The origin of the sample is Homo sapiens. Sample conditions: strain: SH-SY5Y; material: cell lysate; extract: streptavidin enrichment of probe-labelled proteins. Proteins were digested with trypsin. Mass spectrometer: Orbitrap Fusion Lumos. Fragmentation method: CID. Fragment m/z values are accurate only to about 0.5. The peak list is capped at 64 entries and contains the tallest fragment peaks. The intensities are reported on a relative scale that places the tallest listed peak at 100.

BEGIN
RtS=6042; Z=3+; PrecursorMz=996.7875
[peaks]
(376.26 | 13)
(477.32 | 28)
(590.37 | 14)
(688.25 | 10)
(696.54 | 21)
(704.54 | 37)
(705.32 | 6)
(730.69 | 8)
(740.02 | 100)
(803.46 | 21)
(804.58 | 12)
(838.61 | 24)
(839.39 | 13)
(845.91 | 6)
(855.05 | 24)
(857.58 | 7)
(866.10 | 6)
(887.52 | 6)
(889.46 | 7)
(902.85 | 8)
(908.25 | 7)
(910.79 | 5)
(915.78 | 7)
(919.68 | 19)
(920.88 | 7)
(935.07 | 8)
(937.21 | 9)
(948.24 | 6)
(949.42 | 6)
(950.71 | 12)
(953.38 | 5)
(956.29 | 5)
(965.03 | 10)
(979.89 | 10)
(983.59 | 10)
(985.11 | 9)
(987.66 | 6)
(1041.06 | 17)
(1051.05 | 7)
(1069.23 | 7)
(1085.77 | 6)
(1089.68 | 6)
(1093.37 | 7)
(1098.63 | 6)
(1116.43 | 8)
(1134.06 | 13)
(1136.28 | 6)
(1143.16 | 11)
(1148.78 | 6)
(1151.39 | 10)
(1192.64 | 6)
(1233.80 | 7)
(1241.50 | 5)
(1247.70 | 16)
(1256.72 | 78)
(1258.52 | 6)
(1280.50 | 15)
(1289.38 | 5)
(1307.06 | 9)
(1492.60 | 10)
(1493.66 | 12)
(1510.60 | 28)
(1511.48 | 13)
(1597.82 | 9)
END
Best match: DVM[+15.9949]SDETNNEETESPSQEFVNITK[+229.1629] - 99%
Modified residues: oxidation on M3 and a TMT 6/10/11-plex tag on K24
Elemental formula: C120[13C]4H195N30[15N]O52S
Precursor mass error: +0.5 ppm
Explained intensity: 64%
Backbone bonds with an ion: 12 of 23
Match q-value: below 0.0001
Protein match: Microtubule-associated protein 1B (MAP1B, P46821)
Neutral mass: 2987.341 Da
Ions assigned: {"376.26": "y1", "477.32": "y2", "590.37": "y3", "696.54": "y10++", "704.54": "y4", "740.02": "y11++", "803.46": "y5", "845.91": "y13-H2O++", "855.05": "y13++", "908.25": "b8", "919.68": "y14++", "950.71": "y6", "1041.06": "y16++", "1093.37": "b19++", "1134.06": "b20-H2O++", "1143.16": "b20++", "1148.78": "y18++", "1151.39": "b10", "1247.70": "b22-H2O++", "1256.72": "b22++", "1280.50": "b11", "1307.06": "b23++", "1492.60": "b13-H2O", "1510.60": "b13", "1511.48": "b13 isotope"}